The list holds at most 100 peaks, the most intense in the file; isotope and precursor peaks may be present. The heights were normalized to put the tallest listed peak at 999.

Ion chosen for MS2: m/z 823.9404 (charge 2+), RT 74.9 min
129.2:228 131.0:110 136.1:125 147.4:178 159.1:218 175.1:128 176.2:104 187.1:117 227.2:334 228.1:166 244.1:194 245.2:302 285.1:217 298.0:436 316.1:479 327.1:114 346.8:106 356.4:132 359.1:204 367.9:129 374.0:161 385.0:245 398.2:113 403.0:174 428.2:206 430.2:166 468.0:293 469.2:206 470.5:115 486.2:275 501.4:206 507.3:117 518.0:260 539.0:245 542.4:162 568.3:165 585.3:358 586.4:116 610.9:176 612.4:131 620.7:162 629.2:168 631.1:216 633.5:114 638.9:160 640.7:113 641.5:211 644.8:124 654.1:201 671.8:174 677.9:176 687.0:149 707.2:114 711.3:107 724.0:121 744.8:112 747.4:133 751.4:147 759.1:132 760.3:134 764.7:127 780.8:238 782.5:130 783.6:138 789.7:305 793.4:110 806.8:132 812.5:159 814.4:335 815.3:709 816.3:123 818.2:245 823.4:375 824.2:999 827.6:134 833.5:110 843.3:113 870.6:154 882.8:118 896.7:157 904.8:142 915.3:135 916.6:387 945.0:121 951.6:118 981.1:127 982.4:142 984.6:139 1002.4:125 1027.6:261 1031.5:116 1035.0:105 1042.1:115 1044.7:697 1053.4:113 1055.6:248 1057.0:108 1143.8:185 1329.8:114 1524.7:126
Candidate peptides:
1. [+43.0058]-NSASTVQSTLNAAVLK | fairly high
Modifications: carbamylation on the N-terminus
Formula: C68H119N21O26
Calculated monoisotopic mass: 1645.8635 Da
Backbone bonds with an ion: 11 of 15
Species: Methylorubrum extorquens
Stretches of unproven order: N1-S2, T9-N11, V14-L15
Identified fragments:
129.2: y1-H2O
147.4: y1
227.2: b2-H2O
245.2: b2
298.0: b3-H2O
316.1: b3
359.1: y3
403.0: b4
430.2: y4
486.2: b5-H2O
501.4: y5
585.3: b6-H2O
815.3: precursor-H2O++
818.2: b8
916.6: y9
1044.7: y10
1143.8: y11

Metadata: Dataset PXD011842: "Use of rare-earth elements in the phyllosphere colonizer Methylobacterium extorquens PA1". The origin of the sample is Methylorubrum extorquens PA1. Sample details: strain: PA1; material: bacterial cells; setting: in planta (Arabidopsis thaliana phyllosphere). Peptides were generated by digestion with trypsin. Mass spectrometer: Orbitrap Fusion. Fragmentation method: HCD. Fragment tolerance: 0.5 m/z.